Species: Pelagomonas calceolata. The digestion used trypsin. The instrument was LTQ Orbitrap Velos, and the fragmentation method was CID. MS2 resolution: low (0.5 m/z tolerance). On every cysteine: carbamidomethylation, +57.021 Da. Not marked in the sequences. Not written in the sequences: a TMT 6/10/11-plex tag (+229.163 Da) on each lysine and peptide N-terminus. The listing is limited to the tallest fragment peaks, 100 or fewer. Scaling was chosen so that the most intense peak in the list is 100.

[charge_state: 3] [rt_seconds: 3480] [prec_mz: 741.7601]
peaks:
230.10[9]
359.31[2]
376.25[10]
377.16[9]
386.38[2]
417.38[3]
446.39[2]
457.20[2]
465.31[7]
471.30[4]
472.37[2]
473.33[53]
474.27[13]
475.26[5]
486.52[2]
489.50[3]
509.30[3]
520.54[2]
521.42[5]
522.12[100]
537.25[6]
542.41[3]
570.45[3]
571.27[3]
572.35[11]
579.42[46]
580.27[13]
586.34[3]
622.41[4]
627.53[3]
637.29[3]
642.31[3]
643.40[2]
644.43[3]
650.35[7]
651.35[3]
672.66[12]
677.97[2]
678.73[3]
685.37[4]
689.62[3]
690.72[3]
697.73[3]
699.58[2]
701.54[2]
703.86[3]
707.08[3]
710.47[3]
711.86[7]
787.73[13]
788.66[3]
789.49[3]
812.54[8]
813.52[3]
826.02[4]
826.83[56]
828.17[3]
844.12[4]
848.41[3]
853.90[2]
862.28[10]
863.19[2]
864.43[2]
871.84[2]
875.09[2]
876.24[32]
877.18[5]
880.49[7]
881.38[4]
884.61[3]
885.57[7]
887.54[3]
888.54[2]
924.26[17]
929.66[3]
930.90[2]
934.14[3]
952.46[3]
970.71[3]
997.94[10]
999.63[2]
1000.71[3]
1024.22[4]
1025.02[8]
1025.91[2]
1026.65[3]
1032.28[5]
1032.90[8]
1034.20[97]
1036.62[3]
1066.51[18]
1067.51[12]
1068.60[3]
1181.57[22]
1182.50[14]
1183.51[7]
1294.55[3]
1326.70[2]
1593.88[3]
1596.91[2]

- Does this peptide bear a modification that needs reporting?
  No modification to report.

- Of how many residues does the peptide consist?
  13 residues.

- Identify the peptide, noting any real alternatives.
  FCITEADDLKVPK, confident

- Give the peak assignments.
  y1+	376.25
y2+	473.33
y2+ iso1	474.27
a2+	509.30
y5++	522.12
b2+	537.25
y3+	572.35
y6++	579.42
a3+	622.41
b3+	650.35
b3+ iso1	651.35
y8++	672.66
y10++	787.73
b10++	826.83
y11++	844.12
b5-H2O+	862.28
b5-H2O+ iso1	863.19
b11++	876.24
b5+	880.49
b5+ iso1	881.38
y12++	924.26
y4+	929.66
b7+	1066.51
b7+ iso1	1067.51
b8+	1181.57
b8+ iso1	1182.50
b9+	1294.55

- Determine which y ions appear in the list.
  y1, y2, y3, y4, y5, y6, y8, y10, y11 and y12.

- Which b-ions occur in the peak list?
  b2, b3, b5, b7, b8, b9, b10 and b11.

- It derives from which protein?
  Uncharacterized protein (PECAL_1P06700, A0A8J2WRF9), residues 224 to 236.

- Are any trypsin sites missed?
  It contains 1, located after K10.